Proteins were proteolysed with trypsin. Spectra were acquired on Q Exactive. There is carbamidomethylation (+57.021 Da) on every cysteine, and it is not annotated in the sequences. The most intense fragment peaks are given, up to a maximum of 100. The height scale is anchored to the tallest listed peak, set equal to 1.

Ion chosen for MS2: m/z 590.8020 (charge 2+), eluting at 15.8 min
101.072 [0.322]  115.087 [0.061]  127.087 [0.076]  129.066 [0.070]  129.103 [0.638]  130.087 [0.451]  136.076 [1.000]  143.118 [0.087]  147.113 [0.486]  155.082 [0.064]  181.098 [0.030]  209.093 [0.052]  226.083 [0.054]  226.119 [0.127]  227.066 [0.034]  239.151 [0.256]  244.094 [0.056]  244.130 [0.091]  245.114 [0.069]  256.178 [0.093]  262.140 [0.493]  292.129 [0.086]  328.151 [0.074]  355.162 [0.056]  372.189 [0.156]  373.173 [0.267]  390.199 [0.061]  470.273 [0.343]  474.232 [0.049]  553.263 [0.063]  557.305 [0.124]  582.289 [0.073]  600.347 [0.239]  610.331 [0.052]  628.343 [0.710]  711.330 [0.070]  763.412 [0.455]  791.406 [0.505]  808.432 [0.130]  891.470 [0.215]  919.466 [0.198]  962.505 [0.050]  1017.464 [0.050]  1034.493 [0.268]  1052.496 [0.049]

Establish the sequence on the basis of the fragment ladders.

With m/z 590.8020 and charge 2+, the precursor has a neutral mass of 1179.589 Da.

y-ion series, C-terminus onward, starting at 19.018 (water plus a proton):
y1 147.113: +128.095 = K
y2 262.140: +115.027 = D
y3 390.199: +128.059 = Q
y4 553.263: +163.064 = Y
y6 711.330: +158.067 = a gap consistent with A + S, or G + T
Gap between the last y ion and the whole peptide (MH+): 469.27 = unidentified residues

b-ion series, N-terminus onward, starting at 1.007 (a proton):
b2 256.178: +255.171 = a gap consistent with R + V
b4 470.273: +214.095 = a gap consistent with D + V
b5 557.305: +87.032 = S
b6 628.343: +71.038 = A
b7 791.406: +163.063 = Y
b8 919.466: +128.060 = Q
b9 1034.493: +115.027 = D
The gap from the last b ion to the whole peptide (MH+, less water) is 128.09, which corresponds to K

Partial sequence: (255.171 Da)(214.095 Da)SAYQDK.

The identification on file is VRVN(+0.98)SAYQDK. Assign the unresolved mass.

VR weighs 255.170, for the gap of 255.171.
VN(+0.98) weighs 214.095, for the gap of 214.095.
Calculated mass 1179.588 Da; observed 1179.589 Da.

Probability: 0.98
Explained peaks:
* 101.07 = imm. Q
* 129.10 = y1-H2O
* 130.09 = y1-NH3
* 136.08 = imm. Y
* 147.11 = y1
* 239.15 = b2-NH3
* 244.09 = int. QD
* 244.13 = y2-H2O
* 245.11 = y2-NH3
* 256.18 = b2
* 262.14 = y2
* 292.13 = int. YQ
* 372.19 = y3-H2O
* 373.17 = y3-NH3
* 390.20 = y3
* 470.27 = b4
* 553.26 = y4
* 557.31 = b5
* 582.29 = p-NH3^2
* 600.35 = a6
* 610.33 = b6-H2O
* 628.34 = b6
* 711.33 = y6
* 763.41 = a7
* 791.41 = b7
* 891.47 = a8
* 919.47 = b8
* 1017.46 = b9-NH3
* 1034.49 = b9